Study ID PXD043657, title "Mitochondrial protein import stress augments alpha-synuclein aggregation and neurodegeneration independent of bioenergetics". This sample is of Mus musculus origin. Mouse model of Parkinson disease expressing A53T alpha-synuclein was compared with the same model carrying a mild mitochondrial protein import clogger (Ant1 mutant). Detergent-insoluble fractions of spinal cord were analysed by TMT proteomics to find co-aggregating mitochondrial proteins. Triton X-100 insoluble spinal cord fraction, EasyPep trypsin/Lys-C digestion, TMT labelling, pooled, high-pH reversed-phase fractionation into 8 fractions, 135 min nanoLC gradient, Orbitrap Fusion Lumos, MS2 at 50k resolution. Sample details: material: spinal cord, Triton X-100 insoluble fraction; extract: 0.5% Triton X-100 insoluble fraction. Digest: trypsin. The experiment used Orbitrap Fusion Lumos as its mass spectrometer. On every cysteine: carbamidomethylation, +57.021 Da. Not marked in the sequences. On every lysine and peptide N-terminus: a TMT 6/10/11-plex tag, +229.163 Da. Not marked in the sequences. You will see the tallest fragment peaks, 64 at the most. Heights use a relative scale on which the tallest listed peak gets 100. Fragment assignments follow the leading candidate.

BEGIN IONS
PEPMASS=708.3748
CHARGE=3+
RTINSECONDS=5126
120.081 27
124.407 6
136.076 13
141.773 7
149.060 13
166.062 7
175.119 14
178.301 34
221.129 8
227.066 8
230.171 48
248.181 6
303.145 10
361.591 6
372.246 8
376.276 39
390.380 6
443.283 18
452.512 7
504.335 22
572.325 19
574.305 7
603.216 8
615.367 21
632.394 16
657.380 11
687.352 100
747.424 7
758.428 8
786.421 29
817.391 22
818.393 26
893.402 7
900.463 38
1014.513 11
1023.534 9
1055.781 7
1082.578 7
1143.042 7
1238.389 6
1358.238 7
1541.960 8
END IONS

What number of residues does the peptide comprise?
15 residues.

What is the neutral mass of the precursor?
2122.103 Da, obtained as 3 × (m/z − 1.00728).

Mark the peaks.
376.276 y1 +K, 504.335 y2 +Q, 632.394 y3 +Q, 747.424 y4 +D, 1023.534 y6 +FE, 372.246 b2 +AA, 443.283 b3 +A, 572.325 b4 +E, 687.352 b5 +D, 786.421 b6 +V, 900.463 b7 +N, 615.367 y3-NH3, 1082.578 b9-H2O, 758.428 a6, 120.081 F immonium, 230.171 whole tag

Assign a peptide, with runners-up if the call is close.
- AAAEDVNVTFEDQQK	0.99

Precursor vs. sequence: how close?
theoretical_mz=708.3722; error=+3.7 ppm.

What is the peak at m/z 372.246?
At m/z 372.246 the ion is b2, which denotes the first 2 residues (AA), charge 1+.